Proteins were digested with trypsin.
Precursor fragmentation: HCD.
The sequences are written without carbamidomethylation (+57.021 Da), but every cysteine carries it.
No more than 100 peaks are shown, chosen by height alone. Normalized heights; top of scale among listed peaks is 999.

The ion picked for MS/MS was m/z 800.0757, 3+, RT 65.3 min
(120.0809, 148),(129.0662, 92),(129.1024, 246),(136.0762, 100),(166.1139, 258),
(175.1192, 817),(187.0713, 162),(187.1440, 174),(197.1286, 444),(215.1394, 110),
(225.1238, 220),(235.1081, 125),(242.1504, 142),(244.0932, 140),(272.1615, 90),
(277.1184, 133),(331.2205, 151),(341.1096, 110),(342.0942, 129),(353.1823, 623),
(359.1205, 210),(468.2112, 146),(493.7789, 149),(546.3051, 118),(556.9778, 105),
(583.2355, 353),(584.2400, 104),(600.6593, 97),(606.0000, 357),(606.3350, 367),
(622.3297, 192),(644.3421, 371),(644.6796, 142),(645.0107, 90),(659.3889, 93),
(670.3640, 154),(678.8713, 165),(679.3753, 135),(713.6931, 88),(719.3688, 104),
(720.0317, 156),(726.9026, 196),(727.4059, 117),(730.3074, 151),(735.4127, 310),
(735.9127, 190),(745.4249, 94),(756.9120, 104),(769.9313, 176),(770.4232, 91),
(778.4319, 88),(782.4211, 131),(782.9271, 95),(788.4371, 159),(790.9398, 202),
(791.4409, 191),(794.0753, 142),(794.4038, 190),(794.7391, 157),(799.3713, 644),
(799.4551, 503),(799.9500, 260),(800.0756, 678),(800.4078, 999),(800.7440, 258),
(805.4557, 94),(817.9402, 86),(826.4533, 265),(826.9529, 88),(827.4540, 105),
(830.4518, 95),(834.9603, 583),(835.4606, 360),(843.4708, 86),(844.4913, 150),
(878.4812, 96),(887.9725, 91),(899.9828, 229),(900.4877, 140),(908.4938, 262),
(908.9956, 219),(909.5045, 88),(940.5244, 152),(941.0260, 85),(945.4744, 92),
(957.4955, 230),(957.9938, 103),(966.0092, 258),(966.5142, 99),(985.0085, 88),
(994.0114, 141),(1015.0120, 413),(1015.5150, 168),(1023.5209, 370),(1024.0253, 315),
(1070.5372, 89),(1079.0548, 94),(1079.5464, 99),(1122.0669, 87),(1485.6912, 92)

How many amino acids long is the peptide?
Residues: 19.

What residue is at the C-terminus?
Arginine, symbol R.

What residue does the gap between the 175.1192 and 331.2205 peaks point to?
The separation is 156.1013, consistent with arginine (R) at residue mass 156.1011.

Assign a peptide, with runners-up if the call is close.
(pyro)-QLQDDFAQLLQEREQLERR
Certainty: 0.99

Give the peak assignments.
| m/z | ion |
|---|---|
| 120.0809 | F immonium |
| 166.1139 | y2^2 |
| 175.1192 | y1 |
| 197.1286 | a2 |
| 225.1238 | b2 |
| 242.1504 | internal-LQ |
| 244.0932 | internal-QD |
| 331.2205 | y2 |
| 353.1823 | b3 |
| 359.1205 | internal-QDD |
| 468.2112 | b4 |
| 493.7789 | y7^2 |
| 583.2355 | b5 |
| 584.2400 | b5+i |
| 622.3297 | y9^2 |
| 670.3640 | y10-17^2 |
| 678.8713 | y10^2 |
| 679.3753 | y10^2+i |
| 726.9026 | y11-17^2 |
| 727.4059 | y11-17^2+i |
| 730.3074 | b6 |
| 735.4127 | y11^2 |
| 735.9127 | y11^2+i |
| 794.0753 | precursor-18^3 |
| 794.4038 | precursor-18^3+i |
| 794.7391 | precursor-18^3+2i |
| 800.0756 | precursor^3 |
| 800.4078 | precursor^3+i |
| 800.7440 | precursor^3+2i |
| 826.4533 | y13-17^2 |
| 826.9529 | y13-17^2+i |
| 827.4540 | y13-17^2+2i |
| 830.4518 | y6 |
| 834.9603 | y13^2 |
| 835.4606 | y13^2+i |
| 899.9828 | y14-17^2 |
| 900.4877 | y14-17^2+i |
| 908.4938 | y14^2 |
| 908.9956 | y14^2+i |
| 909.5045 | y14^2+2i |
| 957.4955 | y15-17^2 |
| 957.9938 | y15-17^2+i |
| 966.0092 | y15^2 |
| 966.5142 | y15^2+i |
| 1015.0120 | y16-17^2 |
| 1015.5150 | y16-17^2+i |
| 1023.5209 | y16^2 |
| 1024.0253 | y16^2+i |

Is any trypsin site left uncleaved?
2, after R13 and R18.